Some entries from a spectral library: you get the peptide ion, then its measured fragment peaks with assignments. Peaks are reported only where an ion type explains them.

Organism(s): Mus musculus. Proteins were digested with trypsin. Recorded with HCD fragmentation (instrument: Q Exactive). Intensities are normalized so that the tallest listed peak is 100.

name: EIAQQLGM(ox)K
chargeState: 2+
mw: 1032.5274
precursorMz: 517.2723
x: [84.045,84.081,86.097,101.071,102.055,104.053,129.103,130.087,147.113,215.140,243.134,287.171,296.161,328.159,351.171,575.287,592.313,703.345,791.408]
y: [40,39,100,36,19,8,76,16,41,67,13,9,7,9,17,12,12,8,20]
ion: ["E-H2O immonium","K-NH3 immonium","L/I immonium","Q immonium","a1+","M immonium","y1-H2O+","y1-NH3+","y1+","a2+","b2+","y3-CH4SO+","b3-H2O+","internal-AQQ","y3+","y5-NH3+","y5+","y6-NH3+","y7+"]
Probability: 0.99